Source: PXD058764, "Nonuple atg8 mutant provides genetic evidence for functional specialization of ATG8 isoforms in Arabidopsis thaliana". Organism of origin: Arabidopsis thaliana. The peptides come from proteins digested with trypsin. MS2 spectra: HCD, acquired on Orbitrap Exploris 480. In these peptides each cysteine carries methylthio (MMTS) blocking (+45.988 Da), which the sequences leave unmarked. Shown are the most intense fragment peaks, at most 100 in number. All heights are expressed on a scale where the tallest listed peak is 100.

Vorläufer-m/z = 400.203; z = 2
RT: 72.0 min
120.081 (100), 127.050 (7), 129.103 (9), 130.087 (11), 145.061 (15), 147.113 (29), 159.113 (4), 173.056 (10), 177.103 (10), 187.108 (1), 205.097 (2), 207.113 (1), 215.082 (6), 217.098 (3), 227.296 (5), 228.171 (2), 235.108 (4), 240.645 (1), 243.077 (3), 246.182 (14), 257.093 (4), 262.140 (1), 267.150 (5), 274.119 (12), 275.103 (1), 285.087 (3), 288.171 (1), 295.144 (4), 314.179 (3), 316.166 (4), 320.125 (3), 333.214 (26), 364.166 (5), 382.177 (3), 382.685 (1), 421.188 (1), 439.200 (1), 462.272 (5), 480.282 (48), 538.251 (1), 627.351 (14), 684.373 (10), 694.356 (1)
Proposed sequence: DGFFSVK 99%
PTMs: none; Formula: C38H54N8O11; Share of listed intensity explained: 87%; Cleavages seen: 6 of 6; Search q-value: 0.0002; Observed mass: 798.391 Da; Order not shown by the fragments: none
Annotation: 120.081 is F immonium, 129.103 is y1-H2O, 130.087 is y1-NH3, 145.061 is a2, 147.113 is y1, 159.113 is SV-CO internal, 173.056 is b2, 177.103 is GF-CO internal, 187.108 is SV internal, 205.097 is GF internal, 207.113 is FS-CO internal, 217.098 is FS-H2O internal, 228.171 is y2-H2O, 235.108 is FS internal, 240.645 is y4 2+, 246.182 is y2, 267.150 is FF-CO internal, 295.144 is FF internal, 314.179 is y5 2+, 320.125 is b3, 333.214 is y3, 364.166 is FFS-H2O internal, 382.177 is FFS internal, 439.200 is GFFS internal, 462.272 is y4-H2O, 480.282 is y4, 627.351 is y5, 684.373 is y6